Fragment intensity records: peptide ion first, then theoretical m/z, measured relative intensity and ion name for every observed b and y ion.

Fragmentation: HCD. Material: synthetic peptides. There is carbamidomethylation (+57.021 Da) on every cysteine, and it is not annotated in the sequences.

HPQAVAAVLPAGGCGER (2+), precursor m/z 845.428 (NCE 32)
- 175.1190 <264> y1
- 235.1190 <1000> b2
- 361.1830 <45> y3
- 434.2146 <70> b4
- 635.2566 <52> y6
- 706.2937 <51> y7
- 774.4257 <75> b8
- 776.8987 <87> y16++
- 803.3464 <708> y8
- 916.4305 <402> y9
- 1015.4990 <372> y10
- 1086.5360 <427> y11
- 1157.5731 <582> y12
- 1256.6416 <341> y13
- 1327.6787 <737> y14
- 1329.6732 <104> b14
- 1455.7373 <500> y15
- 1552.7900 <159> y16

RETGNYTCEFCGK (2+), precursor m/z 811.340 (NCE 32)
- 147.1128 <120> y1
- 204.1343 <729> y2
- 286.1510 <49> b2
- 364.1649 <994> y3
- 387.1987 <58> b3
- 411.6907 <60> b7++
- 511.2333 <551> y4
- 558.2631 <179> b5
- 721.3264 <300> b6
- 800.3066 <97> y6
- 822.3741 <481> b7
- 901.3542 <88> y7
- 982.4047 <327> b8
- 1111.4473 <1000> b9
- 1258.5157 <537> b10
- 1418.5464 <232> b11
- 1475.5679 <170> b12

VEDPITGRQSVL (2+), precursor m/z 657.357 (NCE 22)
- 132.1019 <31> y1
- 229.1183 <430> b2
- 231.1703 <89> y2
- 318.2024 <21> y3
- 344.1452 <542> b3
- 437.2613 <10> y8++
- 441.1980 <68> b4
- 446.2609 <25> y4
- 485.7876 <761> y9++
- 498.7591 <23> b9++
- 542.2751 <203> b10++
- 543.3011 <648> y10++
- 554.2820 <139> b5
- 591.8093 <1000> b11++
- 602.3621 <35> y5
- 607.8224 <78> y11++
- 655.3297 <152> b6
- 659.3835 <314> y6
- 712.3512 <17> b7
- 760.4312 <371> y7
- 868.4523 <38> b8
- 873.5153 <63> y8
- 970.5680 <550> y9
- 996.5109 <40> b9
- 1083.5430 <91> b10
- 1085.5950 <391> y10
- 1182.6113 <32> b11
- 1214.6376 <23> y11

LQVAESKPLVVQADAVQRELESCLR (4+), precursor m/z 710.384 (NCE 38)
- 175.1190 <164> y1
- 242.1499 <810> b2
- 268.1365 <7> y4++
- 288.2030 <31> y2
- 341.2183 <108> b3
- 412.2554 <19> b4
- 448.2337 <19> y3
- 531.7717 <13> y8++
- 535.2657 <165> y4
- 541.2980 <18> b5
- 595.8010 <23> y9++
- 628.3301 <7> b6
- 645.3351 <40> y10++
- 664.3083 <35> y5
- 680.8537 <515> y11++
- 695.0370 <27> y18+++
- 737.7354 <18> y19+++
- 738.3672 <141> y12++
- 773.8857 <264> y13++
- 777.3923 <50> y6
- 833.4392 <23> y22+++
- 837.9150 <280> y14++
- 853.4778 <9> b8
- 887.4492 <285> y15++
- 906.4349 <44> y7
- 936.9835 <162> y16++
- 966.5618 <9> b9
- 993.5255 <88> y17++
- 1042.0519 <1000> y18++
- 1065.6302 <17> b10
- 1106.0994 <30> y19++
- 1149.6154 <53> y20++
- 1214.1366 <22> y21++
- 1249.6552 <16> y22++
- 1360.7002 <20> y11
- 1549.8584 <17> b15

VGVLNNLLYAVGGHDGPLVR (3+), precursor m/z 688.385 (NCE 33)
- 157.0972 <96> b2
- 175.1190 <479> y1
- 454.2408 <192> y9++
- 503.7751 <172> y10++
- 539.2936 <252> y11++
- 541.3456 <540> y5
- 620.8253 <492> y12++
- 656.3726 <207> y6
- 677.3673 <484> y13++
- 733.9094 <281> y14++
- 790.9308 <369> y15++
- 847.9523 <526> y16++
- 850.4530 <296> y8
- 907.4744 <1000> y9
- 1006.5428 <442> y10
- 1077.5800 <480> y11
- 1240.6433 <506> y12
- 1353.7274 <156> y13

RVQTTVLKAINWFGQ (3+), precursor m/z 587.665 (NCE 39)
- 147.0764 <858> y1
- 204.0979 <833> y2
- 256.1768 <34> b2
- 293.6690 <11> b5++
- 343.2032 <26> b6++
- 351.1663 <75> y3
- 384.2354 <76> b3
- 399.7452 <30> b7++
- 463.7927 <15> b8++
- 485.2831 <51> b4
- 499.3113 <351> b9++
- 555.8533 <78> b10++
- 586.3307 <219> b5
- 612.8748 <91> b11++
- 685.3992 <568> b6
- 705.9144 <52> b12++
- 798.4832 <1000> b7
- 926.5782 <186> b8
- 997.6153 <98> b9
- 1110.6993 <49> b10
- 1224.7423 <28> b11